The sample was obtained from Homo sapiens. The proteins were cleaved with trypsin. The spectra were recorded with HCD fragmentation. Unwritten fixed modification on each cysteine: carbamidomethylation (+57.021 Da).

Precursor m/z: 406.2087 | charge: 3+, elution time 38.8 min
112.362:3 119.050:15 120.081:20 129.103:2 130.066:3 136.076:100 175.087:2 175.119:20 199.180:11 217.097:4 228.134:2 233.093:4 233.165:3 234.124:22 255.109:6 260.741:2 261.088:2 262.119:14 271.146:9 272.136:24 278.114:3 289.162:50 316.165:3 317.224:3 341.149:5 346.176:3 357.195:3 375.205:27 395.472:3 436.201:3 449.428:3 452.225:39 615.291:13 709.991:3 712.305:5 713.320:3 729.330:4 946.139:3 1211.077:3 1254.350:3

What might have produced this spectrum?
  NFLINYYNR [high, 99%]

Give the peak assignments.
136.076 (Imm-Y) | 289.162 (y2) | 452.225 (y3) | 375.205 (b3) | 272.136 (y2-NH3) | 234.124 (a2) | 120.081 (Imm-F) | 175.119 (y1) | 262.119 (b2) | 615.291 (y4) | 712.305 (y5-NH3) | 729.330 (y5) | 278.114 (internal NY) | 357.195 (b3-H2O) | 228.134 (internal IN)

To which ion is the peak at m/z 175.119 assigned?
Ion: y1. m/z: 175.119. Corresponds to the last residue (R), charge 1+.